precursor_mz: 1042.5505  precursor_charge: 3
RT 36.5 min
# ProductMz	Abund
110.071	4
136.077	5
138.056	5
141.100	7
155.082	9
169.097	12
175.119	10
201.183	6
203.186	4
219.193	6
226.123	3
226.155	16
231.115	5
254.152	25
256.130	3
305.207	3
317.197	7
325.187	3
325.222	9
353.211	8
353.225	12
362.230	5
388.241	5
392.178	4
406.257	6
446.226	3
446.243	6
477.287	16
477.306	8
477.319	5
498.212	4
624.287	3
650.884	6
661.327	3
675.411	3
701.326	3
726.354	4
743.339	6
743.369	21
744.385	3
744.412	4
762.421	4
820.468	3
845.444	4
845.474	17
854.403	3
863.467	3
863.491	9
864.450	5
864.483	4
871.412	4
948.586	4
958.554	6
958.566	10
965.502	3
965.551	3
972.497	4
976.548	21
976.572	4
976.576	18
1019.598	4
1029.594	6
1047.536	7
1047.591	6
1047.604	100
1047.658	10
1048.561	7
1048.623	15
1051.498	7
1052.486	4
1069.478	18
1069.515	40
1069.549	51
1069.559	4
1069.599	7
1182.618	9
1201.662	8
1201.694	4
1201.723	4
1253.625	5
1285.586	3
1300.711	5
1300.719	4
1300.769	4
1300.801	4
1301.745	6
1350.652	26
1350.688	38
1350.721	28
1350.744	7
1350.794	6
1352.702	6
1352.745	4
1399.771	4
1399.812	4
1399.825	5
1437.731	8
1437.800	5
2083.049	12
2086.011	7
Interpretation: (+304.21)-TAPTSTIAPGVVMASSPALPTQPAEEAAR
Posterior probability: 0.99
PTMs: an iTRAQ 8-plex tag on the N-terminus; Chemical formula: C128[13C]7H225N36[15N]O45S; Monoisotopic mass: 3124.6381 Da; Error: -2.7 ppm; Backbone bonds with an ion: 20 of 28; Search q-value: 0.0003; Source protein: cAMP responsive element binding protein 1 (CREB1, A0ABI7YXJ8); Location: 256-284; Taxon: Felis catus; Precursor neutral mass: 3124.630 Da; Stretches of unproven order: P3-T4, P9-G10, M13-S15, P20-T21, P23-E25
Fragment annotation:
m/z 175.119: y(1)
m/z 254.152: PGV internal
m/z 256.130: SPA internal
m/z 317.197: y(3)
m/z 325.187: APGV internal
m/z 406.257: b(1)
m/z 446.243: y(4)
m/z 477.306: b(2)
m/z 675.411: b(4)
m/z 726.354: y(7)-NH3
m/z 743.369: y(7)
m/z 744.412: b(5)-H2O
m/z 762.421: b(5)
m/z 845.474: b(6)-H2O
m/z 854.403: y(8)-NH3
m/z 863.467: b(6)
m/z 871.412: y(8)
m/z 958.554: b(7)-H2O
m/z 976.572: b(7)
m/z 1019.598: a(8)
m/z 1029.594: b(8)-H2O
m/z 1047.604: b(8)
m/z 1051.498: y(10)-H2O
m/z 1052.486: y(10)-NH3
m/z 1069.515: y(10)
m/z 1182.618: y(11)
m/z 1201.662: b(10)
m/z 1253.625: y(12)
m/z 1300.719: b(11)
m/z 1350.688: y(13)
m/z 1399.812: b(12)
m/z 1437.731: y(14)

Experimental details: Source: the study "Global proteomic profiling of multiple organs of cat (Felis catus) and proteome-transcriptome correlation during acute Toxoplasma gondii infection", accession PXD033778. The sample material stems from Felis catus. Experimental condition: time: 7 days post-infection. Enzymatic digestion was performed using trypsin. Data acquired on TripleTOF 5600.